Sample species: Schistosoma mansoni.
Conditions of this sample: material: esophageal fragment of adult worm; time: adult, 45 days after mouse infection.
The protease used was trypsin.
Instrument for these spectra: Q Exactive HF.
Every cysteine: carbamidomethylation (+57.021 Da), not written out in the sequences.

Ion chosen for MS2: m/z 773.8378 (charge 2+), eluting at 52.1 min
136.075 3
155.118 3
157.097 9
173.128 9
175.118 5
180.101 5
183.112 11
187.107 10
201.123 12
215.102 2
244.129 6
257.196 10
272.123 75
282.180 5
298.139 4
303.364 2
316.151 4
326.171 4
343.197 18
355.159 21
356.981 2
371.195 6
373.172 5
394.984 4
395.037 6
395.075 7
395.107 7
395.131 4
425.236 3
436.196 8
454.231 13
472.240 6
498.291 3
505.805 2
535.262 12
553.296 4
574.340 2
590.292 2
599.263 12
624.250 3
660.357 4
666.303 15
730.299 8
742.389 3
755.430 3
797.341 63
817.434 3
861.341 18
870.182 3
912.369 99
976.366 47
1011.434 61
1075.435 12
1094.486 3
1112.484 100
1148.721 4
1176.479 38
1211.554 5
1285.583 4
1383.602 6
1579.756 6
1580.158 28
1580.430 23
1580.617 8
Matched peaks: immonium Y = 136.075, b2 = 157.097, y1 = 175.118, a3 = 244.129, b3 = 272.123, internal DVT-H2O = 298.139, internal DVT = 316.151, a4 = 343.197, b4 = 371.195, internal GDVT = 373.172, y4 = 436.196, b5-H2O = 454.231, b5 = 472.240, y5-CH4SO = 535.262, b6-H2O = 553.296, y5 = 599.263, y6-CH4SO = 666.303, y6 = 730.299, y7-CH4SO = 797.341, y7 = 861.341, y8-CH4SO = 912.369, y8 = 976.366, y9-CH4SO = 1011.434, y9 = 1075.435, y10-CH4SO = 1112.484, y10 = 1176.479, y11-CH4SO = 1211.554, y13-CH4SO = 1383.602
Best hit: VGDVTVDMMYGGM(+15.99)R - 0.99
Modifications: oxidation on M13 | Theoretical neutral mass: 1545.6626 Da | Precursor error: -1.0 ppm | Explained intensity: 74% | Backbone bonds with an ion: 10 of 13 | Residues whose order the peaks leave open: V1-G2, G11-M13